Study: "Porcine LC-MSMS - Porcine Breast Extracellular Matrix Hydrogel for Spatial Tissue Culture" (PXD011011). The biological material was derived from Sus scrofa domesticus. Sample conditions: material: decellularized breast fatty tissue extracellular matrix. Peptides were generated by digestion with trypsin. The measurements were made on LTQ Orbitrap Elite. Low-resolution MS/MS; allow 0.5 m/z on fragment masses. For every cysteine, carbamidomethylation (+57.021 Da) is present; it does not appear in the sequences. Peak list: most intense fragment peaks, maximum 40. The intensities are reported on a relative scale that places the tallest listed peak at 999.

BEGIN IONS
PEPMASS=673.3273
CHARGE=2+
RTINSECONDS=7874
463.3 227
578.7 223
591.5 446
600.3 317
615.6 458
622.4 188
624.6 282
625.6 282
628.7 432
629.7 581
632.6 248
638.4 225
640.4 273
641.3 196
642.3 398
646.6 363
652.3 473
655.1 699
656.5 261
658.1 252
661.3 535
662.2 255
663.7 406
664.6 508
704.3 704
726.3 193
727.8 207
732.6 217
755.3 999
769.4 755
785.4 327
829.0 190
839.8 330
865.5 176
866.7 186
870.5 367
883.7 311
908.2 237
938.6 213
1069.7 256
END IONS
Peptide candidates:
- TLAENLIQDAEE (0.75)
- something else (0.25)
Precursor neutral mass: 1344.640 Da
Interpreted peaks: 463.3: y4, 591.5: y5, 642.3: b6, 664.6: precursor-18(2+), 704.3: y6, 755.3: b7, 865.5: b8-18, 883.7: b8, 1069.7: b10